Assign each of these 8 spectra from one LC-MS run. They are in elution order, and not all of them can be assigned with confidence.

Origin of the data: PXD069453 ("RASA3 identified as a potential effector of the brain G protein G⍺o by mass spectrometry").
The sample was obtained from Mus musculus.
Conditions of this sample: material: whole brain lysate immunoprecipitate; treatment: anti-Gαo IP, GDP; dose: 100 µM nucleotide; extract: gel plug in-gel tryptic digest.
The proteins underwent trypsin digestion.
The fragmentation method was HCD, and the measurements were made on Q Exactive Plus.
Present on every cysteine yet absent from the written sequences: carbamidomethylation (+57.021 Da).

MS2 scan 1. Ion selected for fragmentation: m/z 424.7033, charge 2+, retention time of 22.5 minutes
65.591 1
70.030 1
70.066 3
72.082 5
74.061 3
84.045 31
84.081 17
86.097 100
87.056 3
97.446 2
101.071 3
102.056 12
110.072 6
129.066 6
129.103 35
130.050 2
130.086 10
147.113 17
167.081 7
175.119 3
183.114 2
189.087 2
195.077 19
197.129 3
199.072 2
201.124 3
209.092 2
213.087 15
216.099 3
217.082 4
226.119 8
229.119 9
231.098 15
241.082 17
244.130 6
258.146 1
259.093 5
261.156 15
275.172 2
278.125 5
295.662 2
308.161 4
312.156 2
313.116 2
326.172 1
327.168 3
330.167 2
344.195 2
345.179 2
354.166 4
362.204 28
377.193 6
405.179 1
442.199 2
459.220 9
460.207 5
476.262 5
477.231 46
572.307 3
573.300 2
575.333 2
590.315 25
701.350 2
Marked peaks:
y_1 +K	147.113
y_2 +Q	275.172
y_3 +S	362.204
y_5 +VE	590.315
y_5++	295.662
b_2 +EE	259.093
y_1-H2O	129.103
y_1-NH3	130.086
y_2-NH3	258.146
y_3-H2O	344.195
y_3-NH3	345.179
y_5-H2O	572.307
y_6-H2O	701.350
b_2-H2O	241.082
a_1	102.056
a_2	231.098
a_3	330.167
imm V	72.082
imm E-H2O	84.045
imm K-NH3	84.081
imm Q	101.071
Sequences that fit:
1. EEVESQK	0.40
2. ELEDTNK	0.10
More than one sequence is compatible with the scan.

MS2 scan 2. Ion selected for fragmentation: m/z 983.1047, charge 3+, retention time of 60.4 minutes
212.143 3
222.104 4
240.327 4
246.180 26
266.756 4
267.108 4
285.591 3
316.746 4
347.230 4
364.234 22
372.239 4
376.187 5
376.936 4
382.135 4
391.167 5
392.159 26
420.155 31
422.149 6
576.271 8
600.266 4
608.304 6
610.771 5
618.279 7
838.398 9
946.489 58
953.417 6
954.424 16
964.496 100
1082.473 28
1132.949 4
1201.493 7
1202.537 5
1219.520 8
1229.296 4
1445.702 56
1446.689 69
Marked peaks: none made
Sequences that fit: unassigned

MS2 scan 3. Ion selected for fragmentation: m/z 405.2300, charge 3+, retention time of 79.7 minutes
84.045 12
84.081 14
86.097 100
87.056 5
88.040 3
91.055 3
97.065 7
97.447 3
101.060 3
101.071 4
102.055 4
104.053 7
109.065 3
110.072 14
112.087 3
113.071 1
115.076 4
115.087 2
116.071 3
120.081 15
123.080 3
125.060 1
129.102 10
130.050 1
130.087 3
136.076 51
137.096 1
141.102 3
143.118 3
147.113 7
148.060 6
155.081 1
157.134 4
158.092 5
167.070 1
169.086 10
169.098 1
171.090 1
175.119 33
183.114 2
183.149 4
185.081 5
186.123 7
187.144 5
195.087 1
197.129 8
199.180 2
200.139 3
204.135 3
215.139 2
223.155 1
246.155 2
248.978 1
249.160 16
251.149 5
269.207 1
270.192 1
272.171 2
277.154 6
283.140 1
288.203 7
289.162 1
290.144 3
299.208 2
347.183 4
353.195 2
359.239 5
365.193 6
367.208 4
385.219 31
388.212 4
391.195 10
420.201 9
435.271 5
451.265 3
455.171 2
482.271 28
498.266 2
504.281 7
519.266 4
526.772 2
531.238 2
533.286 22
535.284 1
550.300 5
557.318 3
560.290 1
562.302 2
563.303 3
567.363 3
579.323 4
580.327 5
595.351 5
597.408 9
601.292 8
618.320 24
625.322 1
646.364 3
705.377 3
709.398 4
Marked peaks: none made
Sequences that fit: unidentified

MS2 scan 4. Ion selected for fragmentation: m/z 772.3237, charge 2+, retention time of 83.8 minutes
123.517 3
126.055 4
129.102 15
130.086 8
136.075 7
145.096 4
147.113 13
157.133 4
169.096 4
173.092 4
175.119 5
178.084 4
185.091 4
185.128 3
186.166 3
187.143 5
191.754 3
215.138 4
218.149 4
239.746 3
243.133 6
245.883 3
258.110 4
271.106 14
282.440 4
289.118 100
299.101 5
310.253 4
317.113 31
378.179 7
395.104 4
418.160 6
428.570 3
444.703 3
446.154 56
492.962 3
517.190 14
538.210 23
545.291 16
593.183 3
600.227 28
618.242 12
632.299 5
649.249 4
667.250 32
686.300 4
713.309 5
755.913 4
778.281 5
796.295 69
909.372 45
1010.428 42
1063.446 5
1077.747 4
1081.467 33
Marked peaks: none made
Sequences that fit: no confident match

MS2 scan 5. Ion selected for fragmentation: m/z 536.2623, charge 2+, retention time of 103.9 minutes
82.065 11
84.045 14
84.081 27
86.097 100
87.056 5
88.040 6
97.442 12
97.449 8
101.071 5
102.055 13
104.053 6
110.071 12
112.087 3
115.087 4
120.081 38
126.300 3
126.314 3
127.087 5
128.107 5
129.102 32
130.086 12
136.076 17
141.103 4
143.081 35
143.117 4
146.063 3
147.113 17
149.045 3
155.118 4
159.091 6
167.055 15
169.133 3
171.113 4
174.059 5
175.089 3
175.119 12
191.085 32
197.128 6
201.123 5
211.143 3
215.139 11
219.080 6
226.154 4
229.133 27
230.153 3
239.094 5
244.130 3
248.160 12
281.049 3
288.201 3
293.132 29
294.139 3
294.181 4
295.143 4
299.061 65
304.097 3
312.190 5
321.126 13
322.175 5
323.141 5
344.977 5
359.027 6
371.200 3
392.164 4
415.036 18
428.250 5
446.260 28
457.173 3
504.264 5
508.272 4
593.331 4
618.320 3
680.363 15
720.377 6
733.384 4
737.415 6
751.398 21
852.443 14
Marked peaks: none made
Sequences that fit: no reliable match

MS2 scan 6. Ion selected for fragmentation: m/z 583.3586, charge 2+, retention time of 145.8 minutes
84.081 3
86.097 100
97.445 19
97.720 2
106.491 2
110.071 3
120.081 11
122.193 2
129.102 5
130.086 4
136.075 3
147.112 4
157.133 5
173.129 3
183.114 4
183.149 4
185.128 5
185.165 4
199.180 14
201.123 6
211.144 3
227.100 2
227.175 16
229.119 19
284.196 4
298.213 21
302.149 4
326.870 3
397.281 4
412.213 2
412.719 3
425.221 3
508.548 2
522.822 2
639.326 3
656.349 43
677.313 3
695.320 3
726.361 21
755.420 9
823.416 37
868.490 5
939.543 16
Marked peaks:
y_5	656.349
y_6 +V	755.420
y_8 +AL	939.543
b_2 +IL	227.175
b_3 +A	298.213
y_5-NH3	639.326
a_2	199.180
int. LA-CO	157.133
int. LA	185.128
int. ALV	284.196
int. LALV	397.281
imm L/I	86.097
Sequences that fit:
1. ILALVPPWTR	0.65

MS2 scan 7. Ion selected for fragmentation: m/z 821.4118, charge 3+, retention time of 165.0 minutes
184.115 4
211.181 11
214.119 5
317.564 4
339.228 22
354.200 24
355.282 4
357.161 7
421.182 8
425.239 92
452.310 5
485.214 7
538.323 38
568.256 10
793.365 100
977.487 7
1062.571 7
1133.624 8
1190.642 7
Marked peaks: none made
Sequences that fit: unidentified

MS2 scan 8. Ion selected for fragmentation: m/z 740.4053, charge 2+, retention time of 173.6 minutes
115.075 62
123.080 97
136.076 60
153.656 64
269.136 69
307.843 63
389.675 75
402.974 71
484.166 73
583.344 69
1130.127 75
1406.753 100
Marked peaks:
b_5	583.344
Sequences that fit:
1. QELIVHAREAASR	0.30